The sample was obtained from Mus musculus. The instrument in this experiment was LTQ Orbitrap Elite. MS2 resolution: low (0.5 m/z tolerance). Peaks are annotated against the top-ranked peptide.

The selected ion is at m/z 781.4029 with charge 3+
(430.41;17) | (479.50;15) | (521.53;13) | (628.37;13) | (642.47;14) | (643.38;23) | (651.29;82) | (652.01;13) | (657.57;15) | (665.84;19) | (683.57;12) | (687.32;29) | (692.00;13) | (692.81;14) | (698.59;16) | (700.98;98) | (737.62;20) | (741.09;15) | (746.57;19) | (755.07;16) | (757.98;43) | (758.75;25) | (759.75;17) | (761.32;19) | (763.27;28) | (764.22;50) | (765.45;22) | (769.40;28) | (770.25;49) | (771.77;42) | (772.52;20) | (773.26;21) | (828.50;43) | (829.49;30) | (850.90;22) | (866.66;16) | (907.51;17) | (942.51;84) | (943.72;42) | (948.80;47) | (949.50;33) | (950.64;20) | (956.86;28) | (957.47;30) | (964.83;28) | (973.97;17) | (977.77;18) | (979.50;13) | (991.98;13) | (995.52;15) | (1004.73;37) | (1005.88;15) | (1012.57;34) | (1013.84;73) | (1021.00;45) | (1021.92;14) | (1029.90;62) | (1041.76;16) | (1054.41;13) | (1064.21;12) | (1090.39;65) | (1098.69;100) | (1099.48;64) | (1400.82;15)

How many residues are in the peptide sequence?
Residues: 21.

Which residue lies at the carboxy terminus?
K, lysine.

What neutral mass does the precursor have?
2341.187 Da. Working: subtract the proton mass 1.00728 from the m/z, then multiply by 3.

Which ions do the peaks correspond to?
430.41 → y4
521.53 → y10²⁺
642.47 → b11-H2O²⁺
643.38 → y6
651.29 → b11²⁺
665.84 → y12²⁺
692.00 → b12-H2O²⁺
700.98 → b12²⁺
757.98 → b13²⁺
771.77 → y7
828.50 → y8
829.49 → y8 M+1
907.51 → b16²⁺
942.51 → y9
956.86 → b17²⁺
995.52 → b9-NH3
1004.73 → b18-H2O²⁺
1012.57 → b9
1013.84 → b18²⁺
1029.90 → y18²⁺
1041.76 → y10
1098.69 → b20²⁺
1400.82 → b12

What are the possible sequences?
- NGLLTNHYVC[Carbamidomethyl]EVNGQNVIGLK	confident

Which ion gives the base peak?
That peak, m/z 1098.69, is b20²⁺: the first 20 residues (NGLLTNHYVCEVNGQNVIGL), charge 2+.

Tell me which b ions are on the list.
b9, b11, b12, b13, b16, b17, b18 and b20.

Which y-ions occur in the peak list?
y4, y6, y7, y8, y9, y10, y12 and y18.